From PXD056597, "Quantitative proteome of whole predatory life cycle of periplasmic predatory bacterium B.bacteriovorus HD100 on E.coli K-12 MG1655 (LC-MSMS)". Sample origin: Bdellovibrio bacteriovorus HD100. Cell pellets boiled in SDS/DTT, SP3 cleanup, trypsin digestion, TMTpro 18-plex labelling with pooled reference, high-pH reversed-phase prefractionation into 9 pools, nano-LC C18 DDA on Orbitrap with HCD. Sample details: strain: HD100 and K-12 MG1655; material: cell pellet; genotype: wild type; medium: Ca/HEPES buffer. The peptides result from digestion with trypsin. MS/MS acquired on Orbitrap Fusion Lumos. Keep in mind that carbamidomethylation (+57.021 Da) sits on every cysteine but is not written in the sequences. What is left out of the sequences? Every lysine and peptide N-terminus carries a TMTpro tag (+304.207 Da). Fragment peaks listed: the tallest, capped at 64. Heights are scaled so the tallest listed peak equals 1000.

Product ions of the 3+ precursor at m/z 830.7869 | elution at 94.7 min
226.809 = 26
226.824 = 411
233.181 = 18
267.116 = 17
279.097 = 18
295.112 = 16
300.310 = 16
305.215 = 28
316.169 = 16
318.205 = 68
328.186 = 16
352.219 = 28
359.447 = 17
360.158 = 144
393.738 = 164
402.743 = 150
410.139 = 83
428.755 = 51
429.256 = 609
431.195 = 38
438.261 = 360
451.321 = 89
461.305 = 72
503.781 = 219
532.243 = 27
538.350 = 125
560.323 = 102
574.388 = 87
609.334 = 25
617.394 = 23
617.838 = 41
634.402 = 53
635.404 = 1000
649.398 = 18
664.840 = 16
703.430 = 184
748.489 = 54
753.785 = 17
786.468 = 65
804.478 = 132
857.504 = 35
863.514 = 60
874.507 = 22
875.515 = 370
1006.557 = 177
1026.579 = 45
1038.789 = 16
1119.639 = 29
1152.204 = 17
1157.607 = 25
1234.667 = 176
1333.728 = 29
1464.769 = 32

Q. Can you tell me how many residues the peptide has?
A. 17 amino acid residues.

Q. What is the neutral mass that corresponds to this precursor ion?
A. 2489.339 Da. Working: subtract the proton mass 1.00728 from the m/z, then multiply by 3.

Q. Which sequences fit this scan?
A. GVLETAMLDVMYDIPSK
Reliability: 99%

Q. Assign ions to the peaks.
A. {"y3": 635.40, "b6": 875.52, "b4": 703.43, "b7": 1006.56, "b9": 1234.67, "internal-MLD": 360.16, "b5": 804.48, "y2": 538.35, "y1": 451.32, "b3": 574.39, "internal-MYD": 410.14, "b2": 461.31, "y3++": 318.21, "b5-H2O": 786.47, "y5": 863.51, "y4": 748.49, "y6": 1026.58, "internal-AMLD": 431.20, "b6-H2O": 857.50, "b11": 1464.77, "b8": 1119.64, "b10": 1333.73, "intact tag": 305.22, "y3-H2O": 617.39, "internal-YD": 279.10, "internal-MY-CO": 267.12, "internal-AML": 316.17, "internal-MY": 295.11, "internal-LDV": 328.19}

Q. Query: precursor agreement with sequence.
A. The computed m/z is 830.7875; the error is therefore -0.7 ppm.

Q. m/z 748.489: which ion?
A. Ion: y4. m/z: 748.489. Corresponds to the last 4 residues (IPSK), charge 1+.

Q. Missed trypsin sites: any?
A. No missed cleavages.